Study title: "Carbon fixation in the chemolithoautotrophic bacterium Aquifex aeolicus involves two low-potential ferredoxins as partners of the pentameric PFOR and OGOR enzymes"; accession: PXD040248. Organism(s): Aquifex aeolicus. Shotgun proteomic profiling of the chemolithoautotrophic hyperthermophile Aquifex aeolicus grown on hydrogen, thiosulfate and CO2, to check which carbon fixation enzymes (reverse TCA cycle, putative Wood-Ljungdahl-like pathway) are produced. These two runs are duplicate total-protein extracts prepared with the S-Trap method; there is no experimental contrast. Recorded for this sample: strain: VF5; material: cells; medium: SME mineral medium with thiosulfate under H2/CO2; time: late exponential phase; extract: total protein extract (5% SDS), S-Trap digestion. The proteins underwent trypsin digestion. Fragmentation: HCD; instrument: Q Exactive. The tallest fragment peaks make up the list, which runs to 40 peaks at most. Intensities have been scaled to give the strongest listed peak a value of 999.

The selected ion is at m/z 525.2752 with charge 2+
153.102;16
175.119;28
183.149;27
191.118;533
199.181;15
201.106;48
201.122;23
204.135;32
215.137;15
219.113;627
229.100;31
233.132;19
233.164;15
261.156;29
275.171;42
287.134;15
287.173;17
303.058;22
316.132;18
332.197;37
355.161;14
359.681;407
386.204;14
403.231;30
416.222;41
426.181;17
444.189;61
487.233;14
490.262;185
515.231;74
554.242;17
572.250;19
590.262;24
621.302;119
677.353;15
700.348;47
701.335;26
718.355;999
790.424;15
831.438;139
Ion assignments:
y2 +GK: 204.135
y3 +A: 275.171
y4 +Q: 403.231
y5 +S: 490.262
y6 +M: 621.302
y7 +P: 718.355
y7^2+: 359.681
y8 +L: 831.438
y8^2+: 416.222
b2 +AF: 219.113
b3 +L: 332.197
y4-17: 386.204
y7-18: 700.348
y7-17: 701.335
a2: 191.118
int PM-28: 201.106
int PM: 229.100
int SQA: 287.134
int PMS: 316.132
int PMSQ: 444.189
int PMSQA: 515.231
int PMSQAG: 572.250
Sequences that fit:
1. AFLPMSQAGK | 0.99
Mods: none
Elemental formula: C47H76N12O13S
Monoisotopic mass: 1048.5376 Da
Protein: Small ribosomal subunit protein bS1 (rpsA, O67462)
Residues: 123-132
Protein's organism: Aquifex aeolicus
Residues whose order the peaks leave open: A1-F2, G9-K10